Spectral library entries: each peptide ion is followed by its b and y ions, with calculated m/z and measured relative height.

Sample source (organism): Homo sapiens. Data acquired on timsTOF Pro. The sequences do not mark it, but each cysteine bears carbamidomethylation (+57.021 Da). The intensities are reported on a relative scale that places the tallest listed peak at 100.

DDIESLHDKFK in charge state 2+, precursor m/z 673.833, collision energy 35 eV
231.06 52 = b2 / 294.18 92 = y2 / 344.15 100 = b3 / 422.28 33 = y3 / 473.19 67 = b4 / 537.30 87 = y4 / 560.22 56 = b5 / 673.30 33 = b6 / 674.36 56 = y5 / 787.45 26 = y6 /
810.36 18 = b7 / 874.48 29 = y7 / 925.39 29 = b8 / 1003.52 69 = y8 / 1053.48 39 = b9 / 1116.60 30 = y9 / 1200.55 50 = b10

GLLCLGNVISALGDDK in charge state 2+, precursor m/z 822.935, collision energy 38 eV
262.14 29 = y2 / 284.20 100 = b3 / 377.17 13 = y3 / 434.19 76 = y4 / 444.23 77 = b4 / 547.27 50 = y5 / 557.31 45 = b5 / 614.33 47 = b6 / 618.31 62 = y6 / 705.34 97 = y7 /
728.38 68 = b7 / 818.43 80 = y8 / 827.44 26 = b8 / 917.49 38 = y9 / 940.53 23 = b9 / 1027.56 30 = b10 / 1031.54 31 = y10 / 1088.56 89 = y11 / 1098.60 17 = b11 / 1201.64 23 = y12 /
1211.68 27 = b12 / 1361.67 26 = y13

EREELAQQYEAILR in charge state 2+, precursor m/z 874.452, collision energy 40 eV
415.19 87 = b3 / 472.32 41 = y4 / 544.24 62 = b4 / 601.37 100 = y5 / 764.43 55 = y6 / 892.49 26 = y7 / 984.47 49 = b8 / 1020.55 100 = y8 / 1333.71 24 = y11

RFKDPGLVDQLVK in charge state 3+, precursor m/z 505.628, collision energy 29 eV
274.15 22 = b4²⁺ / 304.18 29 = b2 / 351.19 29 = b6²⁺ / 351.21 25 = y6²⁺ / 359.27 16 = y3 / 407.73 38 = b7²⁺ / 432.27 24 = b3 / 457.27 21 = b8²⁺ / 484.79 44 = y9²⁺ / 487.32 21 = y4 /
514.78 21 = b9²⁺ / 547.30 100 = b4 / 578.81 63 = b10²⁺ / 602.35 24 = y5 / 701.37 23 = b6 / 701.42 31 = y6 / 814.46 27 = b7 / 814.50 6 = y7 / 871.52 12 = y8 / 913.53 11 = b8 /
1028.55 8 = b9 / 1156.61 12 = b10

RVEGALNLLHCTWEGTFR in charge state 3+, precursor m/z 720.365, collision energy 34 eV
427.25 10 = b8²⁺ / 483.79 74 = b9²⁺ / 513.28 61 = b5 / 552.32 47 = b10²⁺ / 597.26 100 = y9²⁺ / 609.30 25 = y5 / 626.36 51 = b6 / 632.33 50 = b11²⁺ / 653.80 66 = y10²⁺ / 740.40 20 = b7 /
795.38 45 = y6 / 853.49 21 = b8 / 896.43 55 = y7 / 966.57 9 = b9 / 1001.99 38 = y17²⁺ / 1056.46 72 = y8 / 1103.63 46 = b10 / 1193.52 44 = y9

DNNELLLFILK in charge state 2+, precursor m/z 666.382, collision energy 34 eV
230.08 22 = b2 / 260.20 47 = y2 / 344.12 33 = b3 / 373.28 26 = y3 / 473.16 28 = b4 / 520.35 100 = y4 / 586.25 32 = b5 / 633.43 25 = y5 / 699.33 22 = b6 / 746.52 64 = y6 /
812.41 23 = b7 / 859.60 23 = y7 / 988.64 22 = y8 / 1102.69 27 = y9

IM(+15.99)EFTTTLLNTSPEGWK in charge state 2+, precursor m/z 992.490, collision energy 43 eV
390.17 74 = b3 / 519.26 96 = y4 / 537.24 15 = b4 / 616.31 100 = y5 / 703.34 47 = y6 / 840.38 64 = b7 / 918.43 41 = y8 / 953.46 16 = b8 / 1031.52 74 = y9 / 1447.74 69 = y13